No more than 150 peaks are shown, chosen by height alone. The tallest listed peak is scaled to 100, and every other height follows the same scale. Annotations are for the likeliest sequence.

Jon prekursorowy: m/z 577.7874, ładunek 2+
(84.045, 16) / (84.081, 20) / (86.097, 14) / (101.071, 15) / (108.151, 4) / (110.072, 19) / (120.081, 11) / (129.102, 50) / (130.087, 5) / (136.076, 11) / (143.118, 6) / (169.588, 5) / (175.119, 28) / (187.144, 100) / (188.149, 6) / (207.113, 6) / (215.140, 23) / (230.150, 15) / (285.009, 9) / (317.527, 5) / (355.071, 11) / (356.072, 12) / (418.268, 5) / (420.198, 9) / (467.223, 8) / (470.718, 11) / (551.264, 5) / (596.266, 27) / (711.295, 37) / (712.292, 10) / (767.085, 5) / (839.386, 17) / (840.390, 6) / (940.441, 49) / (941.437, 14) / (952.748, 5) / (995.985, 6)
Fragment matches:
175.12	y1
467.22	y3
596.27	y4
711.30	y5
839.39	y6
420.20	y6^2
940.44	y7
470.72	y7^2
215.14	b2
187.14	a2
230.15	internal TK
84.05	Imm-E-H2O
84.08	Imm-K-NH3
86.10	Imm-L/I
136.08	Imm-Y
188.15	a2+i
840.39	y6+i
941.44	y7+i
Peptide: TLTKDEYER
Probability: 99%
PTMs: none; Formula: C49H79N13O19; Error: -1.1 ppm; Matched intensity: 68%; Backbone bonds with an ion: 6 of 8; Measured neutral mass: 1153.560 Da; Stretches of unproven order: T1-L2, Y7-E8

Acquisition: Sample organism: Arabidopsis thaliana. The sample: treatment: bait: anti-FLAG immunoprecipitation; extract: anti-FLAG immunoprecipitate. Protease for the digest: trypsin. Mass spectrometer Q Exactive, fragmentation HCD.